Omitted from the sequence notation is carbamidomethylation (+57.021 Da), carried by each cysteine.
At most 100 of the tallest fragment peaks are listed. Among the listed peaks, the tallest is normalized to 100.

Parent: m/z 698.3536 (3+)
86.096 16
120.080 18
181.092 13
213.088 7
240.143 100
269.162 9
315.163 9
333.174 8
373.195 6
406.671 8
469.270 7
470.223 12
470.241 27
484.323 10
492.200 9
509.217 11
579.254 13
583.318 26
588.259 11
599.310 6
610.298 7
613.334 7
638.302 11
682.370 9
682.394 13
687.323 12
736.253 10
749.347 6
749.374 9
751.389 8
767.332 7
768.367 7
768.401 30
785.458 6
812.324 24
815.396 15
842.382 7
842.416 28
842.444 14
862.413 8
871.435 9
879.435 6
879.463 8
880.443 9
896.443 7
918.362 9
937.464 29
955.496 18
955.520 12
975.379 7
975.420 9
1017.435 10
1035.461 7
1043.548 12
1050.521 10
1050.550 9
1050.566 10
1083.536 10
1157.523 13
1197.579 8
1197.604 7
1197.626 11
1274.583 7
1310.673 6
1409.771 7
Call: EPAPDSGLLGLFQGQNSLLH
Confidence in the match: very likely, 90%
Also possible: none
Calculated monoisotopic mass: 2092.0589 Da; Precursor error: -9.5 ppm; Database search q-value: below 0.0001; Source protein: Isochorismatase domain-containing protein 2 (ISOC2, Q96AB3); Protein positions: 186-205; Species: Homo sapiens
Fragment assignments: [(86.096, "L/I immonium"), (120.080, "F immonium"), (269.162, "y2"), (469.270, "y4"), (470.223, "internal PDSGL"), (583.318, "y5"), (749.347, "b8-H2O"), (768.401, "y7"), (879.435, "y8-NH3"), (880.443, "b9"), (937.464, "b10"), (1050.550, "b11"), (1197.604, "b12")]

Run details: Origin (species): Homo sapiens. Recorded for this sample: material: induced pluripotent stem cells; strain: 32R1-P32. Proteins were cut into peptides with trypsin. MS used: TripleTOF 5600.